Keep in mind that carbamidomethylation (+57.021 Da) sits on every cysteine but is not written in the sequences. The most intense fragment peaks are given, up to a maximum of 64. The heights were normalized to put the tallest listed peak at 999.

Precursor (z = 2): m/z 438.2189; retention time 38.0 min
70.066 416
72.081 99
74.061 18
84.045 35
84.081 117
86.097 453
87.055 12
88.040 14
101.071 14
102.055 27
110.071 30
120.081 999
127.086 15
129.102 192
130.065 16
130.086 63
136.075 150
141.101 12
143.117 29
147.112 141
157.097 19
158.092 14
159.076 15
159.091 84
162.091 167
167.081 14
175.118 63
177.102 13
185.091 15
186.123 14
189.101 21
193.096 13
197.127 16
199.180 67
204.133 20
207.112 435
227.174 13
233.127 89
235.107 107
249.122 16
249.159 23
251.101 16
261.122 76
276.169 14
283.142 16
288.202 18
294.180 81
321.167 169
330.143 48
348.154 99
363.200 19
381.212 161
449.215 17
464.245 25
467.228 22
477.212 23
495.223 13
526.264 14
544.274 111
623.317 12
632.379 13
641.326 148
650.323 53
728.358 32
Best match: FSPYSFK [0.99]
PTMs: none
Elemental formula: C44H58N8O11
Matched intensity: 72%
Bonds covered: 6 of 6
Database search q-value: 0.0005
Protein match: V-type proton ATPase subunit a (PTTT1_LOCUS40204, A0A8J9SDQ2)
Organism: Phaeodactylum tricornutum
Residues the ladder does not order: none
Labelled peaks:
Imm-P 70.07
Imm-K-17 84.08
Imm-F 120.08
y1-18 129.10
y1-17 130.09
Imm-Y 136.08
y1 147.11
internal SP-28 157.10
internal SP-18 167.08
internal SP 185.09
a2 207.11
internal PY-28 233.13
b2 235.11
internal YS 251.10
internal PY 261.12
y2-18 276.17
y2 294.18
y5^2 321.17
internal SPY-18 330.14
internal SPY 348.15
y3-18 363.20
y3 381.21
a4 467.23
b4-18 477.21
b4 495.22
y4-18 526.26
y4 544.27
y5-18 623.32
y5 641.33
y6 728.36

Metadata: The sample material stems from Phaeodactylum tricornutum. Proteolysis was carried out with trypsin. Instrument = Q Exactive Plus.